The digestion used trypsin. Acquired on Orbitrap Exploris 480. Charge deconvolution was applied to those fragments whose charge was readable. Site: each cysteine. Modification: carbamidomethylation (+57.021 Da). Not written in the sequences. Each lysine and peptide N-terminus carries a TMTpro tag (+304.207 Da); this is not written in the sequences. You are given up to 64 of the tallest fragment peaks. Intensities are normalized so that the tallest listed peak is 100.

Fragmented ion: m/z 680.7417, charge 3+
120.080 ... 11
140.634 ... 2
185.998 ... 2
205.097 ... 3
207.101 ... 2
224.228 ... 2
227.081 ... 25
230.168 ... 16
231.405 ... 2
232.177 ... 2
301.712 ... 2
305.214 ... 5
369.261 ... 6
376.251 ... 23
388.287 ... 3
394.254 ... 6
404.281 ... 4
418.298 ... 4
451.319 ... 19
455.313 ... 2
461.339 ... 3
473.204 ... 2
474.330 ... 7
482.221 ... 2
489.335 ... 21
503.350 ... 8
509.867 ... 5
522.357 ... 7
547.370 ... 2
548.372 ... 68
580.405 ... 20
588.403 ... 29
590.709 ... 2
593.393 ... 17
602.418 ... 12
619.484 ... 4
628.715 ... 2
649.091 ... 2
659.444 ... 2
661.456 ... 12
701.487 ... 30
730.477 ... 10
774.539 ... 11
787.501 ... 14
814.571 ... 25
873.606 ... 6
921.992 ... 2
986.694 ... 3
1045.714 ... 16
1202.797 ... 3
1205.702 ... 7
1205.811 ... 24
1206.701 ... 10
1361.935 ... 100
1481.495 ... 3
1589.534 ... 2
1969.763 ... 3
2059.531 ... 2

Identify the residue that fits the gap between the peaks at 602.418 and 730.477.
gap=128.059; residue=glutamine (Q); residue mass=128.059

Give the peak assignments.
y1 +K at 451.319, y2 +A at 522.357, y3 +A at 593.393, b1 +V at 404.281, b2 +V at 503.350, b3 +V at 602.418, b4 +Q at 730.477, b5 +G at 787.501, imm F at 120.080, cleaved tag at 305.214

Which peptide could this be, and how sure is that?
VVVQGFGNVGSVAAK
How sure: confident, 99%
Alternatives: -

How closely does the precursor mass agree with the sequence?
Theoretical m/z 680.7414; mass error +0.4 ppm.

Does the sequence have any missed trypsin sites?
No missed sites.

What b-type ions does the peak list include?
b1, b2, b3, b4 and b5.

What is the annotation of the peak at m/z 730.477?
That's b4 at m/z 730.477, in other words the first 4 residues (VVVQ), charge 1+.